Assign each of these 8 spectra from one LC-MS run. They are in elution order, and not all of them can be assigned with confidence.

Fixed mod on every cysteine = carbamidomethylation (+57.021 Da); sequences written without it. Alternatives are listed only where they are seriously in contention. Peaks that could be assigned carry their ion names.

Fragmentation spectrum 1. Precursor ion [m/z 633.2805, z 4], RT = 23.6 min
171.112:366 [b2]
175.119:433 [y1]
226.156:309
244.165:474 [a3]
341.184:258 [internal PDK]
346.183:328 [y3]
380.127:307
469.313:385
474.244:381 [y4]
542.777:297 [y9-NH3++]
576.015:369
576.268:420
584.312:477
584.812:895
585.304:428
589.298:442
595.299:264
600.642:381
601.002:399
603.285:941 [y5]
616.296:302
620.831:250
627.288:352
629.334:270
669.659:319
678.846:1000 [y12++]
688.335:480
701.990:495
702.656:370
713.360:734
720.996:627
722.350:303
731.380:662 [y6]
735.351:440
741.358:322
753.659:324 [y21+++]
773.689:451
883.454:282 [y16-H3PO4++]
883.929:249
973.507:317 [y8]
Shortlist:
- LGTGGGGS[+79.9663]PDKS[+79.9663]PSAQELKEQGNR (80%)
- LGT[+79.9663]GGGGSPDKS[+79.9663]PSAQELKEQGNR (5%)
Same sequence; the site is what is uncertain.
Taxon: Mus musculus

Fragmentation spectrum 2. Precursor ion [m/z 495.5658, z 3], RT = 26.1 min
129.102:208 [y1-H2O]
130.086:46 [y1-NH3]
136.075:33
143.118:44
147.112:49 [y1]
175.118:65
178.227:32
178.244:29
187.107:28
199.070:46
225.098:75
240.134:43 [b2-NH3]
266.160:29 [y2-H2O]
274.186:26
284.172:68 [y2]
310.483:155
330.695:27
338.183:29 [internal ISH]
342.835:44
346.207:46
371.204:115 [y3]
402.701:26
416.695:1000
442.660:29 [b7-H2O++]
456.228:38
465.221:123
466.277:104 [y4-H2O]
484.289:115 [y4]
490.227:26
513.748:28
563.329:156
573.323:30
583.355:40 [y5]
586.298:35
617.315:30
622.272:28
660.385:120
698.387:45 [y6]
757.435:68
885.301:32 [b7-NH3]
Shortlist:
- QKS[+79.9663]FSEDVISHK (55%)
- QKSFS[+79.9663]EDVISHK (45%)
Same sequence; the site is what is uncertain.
Taxon: Mus musculus

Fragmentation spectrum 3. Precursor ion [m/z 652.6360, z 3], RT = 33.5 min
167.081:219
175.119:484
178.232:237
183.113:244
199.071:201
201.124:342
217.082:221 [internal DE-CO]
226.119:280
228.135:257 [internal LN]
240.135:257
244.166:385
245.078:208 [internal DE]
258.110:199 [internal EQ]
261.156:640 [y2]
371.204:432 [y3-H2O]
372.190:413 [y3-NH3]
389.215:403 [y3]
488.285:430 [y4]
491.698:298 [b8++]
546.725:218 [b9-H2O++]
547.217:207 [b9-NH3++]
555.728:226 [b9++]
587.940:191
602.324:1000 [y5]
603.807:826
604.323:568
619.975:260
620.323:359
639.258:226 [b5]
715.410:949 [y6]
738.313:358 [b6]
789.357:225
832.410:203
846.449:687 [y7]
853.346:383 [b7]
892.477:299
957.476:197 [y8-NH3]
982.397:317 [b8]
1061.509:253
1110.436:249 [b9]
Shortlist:
- M[+15.9949]SM[+15.9949]KEVDEQMLNVQNK (99%)
Modifications: oxidation on M1 and oxidation on M3
Error: +3.2 ppm
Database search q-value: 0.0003

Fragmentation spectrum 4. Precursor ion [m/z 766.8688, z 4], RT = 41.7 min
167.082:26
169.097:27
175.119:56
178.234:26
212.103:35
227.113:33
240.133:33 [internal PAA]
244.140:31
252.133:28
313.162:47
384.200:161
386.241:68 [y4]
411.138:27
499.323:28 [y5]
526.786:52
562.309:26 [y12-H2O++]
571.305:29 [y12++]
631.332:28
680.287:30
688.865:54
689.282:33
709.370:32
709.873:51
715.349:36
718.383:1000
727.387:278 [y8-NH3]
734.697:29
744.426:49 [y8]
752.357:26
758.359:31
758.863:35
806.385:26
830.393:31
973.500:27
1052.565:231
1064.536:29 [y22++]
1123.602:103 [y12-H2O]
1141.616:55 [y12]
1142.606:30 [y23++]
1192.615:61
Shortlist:
- SAT[+79.9663]PATDGRATPATEESTVPATQSSALPAAK (15%)
- S[+79.9663]ATPATDGRATPATEESTVPATQSSALPAAK (15%)
- SATPATDGRAT[+79.9663]PATEESTVPATQSSALPAAK (15%)
Same sequence; the site is what is uncertain.

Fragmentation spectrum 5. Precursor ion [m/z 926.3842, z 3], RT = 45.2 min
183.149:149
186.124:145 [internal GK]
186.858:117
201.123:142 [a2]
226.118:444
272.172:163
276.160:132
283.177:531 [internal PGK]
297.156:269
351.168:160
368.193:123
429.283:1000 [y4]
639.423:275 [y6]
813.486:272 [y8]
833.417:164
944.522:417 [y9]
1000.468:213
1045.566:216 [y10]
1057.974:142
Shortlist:
- LDSS[+79.9663]EMDHSENEDYTMSSPLPGKK (20%)
- LDSSEMDHS[+79.9663]ENEDYTMSSPLPGKK (20%)
- LDS[+79.9663]SEMDHSENEDYTMSSPLPGKK (20%)
Same sequence; the site is what is uncertain.

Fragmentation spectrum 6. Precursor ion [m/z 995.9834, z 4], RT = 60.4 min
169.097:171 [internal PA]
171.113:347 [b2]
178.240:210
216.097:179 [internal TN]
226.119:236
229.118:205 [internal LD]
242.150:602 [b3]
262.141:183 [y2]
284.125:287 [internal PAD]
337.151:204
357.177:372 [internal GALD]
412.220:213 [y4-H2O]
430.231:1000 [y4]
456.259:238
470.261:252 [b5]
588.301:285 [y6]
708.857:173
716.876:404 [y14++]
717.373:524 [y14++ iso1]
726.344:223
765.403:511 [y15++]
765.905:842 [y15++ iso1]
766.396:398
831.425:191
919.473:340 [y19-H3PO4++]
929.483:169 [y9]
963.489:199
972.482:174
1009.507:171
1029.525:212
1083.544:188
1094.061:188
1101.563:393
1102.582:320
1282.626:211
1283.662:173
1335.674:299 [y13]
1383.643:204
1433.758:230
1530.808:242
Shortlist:
- IGALDLTNSSSSSSPTTTTHSPAAS[+79.9663]PPPHTAVLESAPADK (45%)
- IGALDLTNSSSSSS[+79.9663]PTTTTHSPAASPPPHTAVLESAPADK (10%)
- IGALDLTNSSSSSSPTTTTHS[+79.9663]PAASPPPHTAVLESAPADK (10%)
Same sequence; the site is what is uncertain.

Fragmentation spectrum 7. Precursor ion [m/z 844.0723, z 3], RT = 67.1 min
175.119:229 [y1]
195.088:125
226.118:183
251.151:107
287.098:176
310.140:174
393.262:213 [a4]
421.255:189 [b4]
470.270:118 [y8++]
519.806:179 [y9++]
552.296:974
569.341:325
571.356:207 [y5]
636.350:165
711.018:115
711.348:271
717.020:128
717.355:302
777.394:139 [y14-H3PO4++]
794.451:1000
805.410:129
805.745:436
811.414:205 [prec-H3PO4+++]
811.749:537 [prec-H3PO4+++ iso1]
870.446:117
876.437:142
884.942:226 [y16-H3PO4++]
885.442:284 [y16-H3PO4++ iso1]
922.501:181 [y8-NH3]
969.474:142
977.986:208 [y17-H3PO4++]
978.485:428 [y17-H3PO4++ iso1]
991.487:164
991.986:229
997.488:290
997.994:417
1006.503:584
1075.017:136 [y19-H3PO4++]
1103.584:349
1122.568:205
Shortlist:
- GLLHGWSQS[+79.9663]STEEVPRDVVPTR (35%)
- GLLHGWSQSS[+79.9663]TEEVPRDVVPTR (35%)
- GLLHGWSQSST[+79.9663]EEVPRDVVPTR (15%)
Same sequence; the site is what is uncertain.
Taxon: Mus musculus

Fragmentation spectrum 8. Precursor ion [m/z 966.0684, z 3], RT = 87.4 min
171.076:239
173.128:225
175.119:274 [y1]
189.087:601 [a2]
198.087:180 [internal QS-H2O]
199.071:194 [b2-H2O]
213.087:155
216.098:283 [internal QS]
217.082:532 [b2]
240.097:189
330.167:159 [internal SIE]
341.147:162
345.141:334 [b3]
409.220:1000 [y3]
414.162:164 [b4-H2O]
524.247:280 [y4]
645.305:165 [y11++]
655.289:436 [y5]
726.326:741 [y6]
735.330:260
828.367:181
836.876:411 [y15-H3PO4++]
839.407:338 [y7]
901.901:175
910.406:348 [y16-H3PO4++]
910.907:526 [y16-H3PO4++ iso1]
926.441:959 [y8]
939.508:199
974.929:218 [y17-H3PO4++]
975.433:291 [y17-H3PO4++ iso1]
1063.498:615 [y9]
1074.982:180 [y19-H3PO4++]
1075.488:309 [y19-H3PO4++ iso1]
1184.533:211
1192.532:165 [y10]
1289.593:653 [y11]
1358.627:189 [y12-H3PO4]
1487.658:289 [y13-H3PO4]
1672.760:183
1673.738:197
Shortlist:
- SEQSSMSIEFGQES[+79.9663]PEHSLAMDFSR (99%)
Modifications: phosphorylation on S14
Error: +3.6 ppm
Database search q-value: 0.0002
Taxon: Mus musculus

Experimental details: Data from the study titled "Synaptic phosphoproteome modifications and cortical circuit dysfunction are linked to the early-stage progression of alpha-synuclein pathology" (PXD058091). The sample originates from Mus musculus. Sample conditions: strain: C57; material: sensorimotor cortex homogenate; treatment: monomeric alpha-synuclein (control); time: 3 months post-injection; extract: phosphopeptide enrichment (PolyMAC). The protease here was trypsin. Spectra from Orbitrap Fusion Lumos, fragmentation method HCD.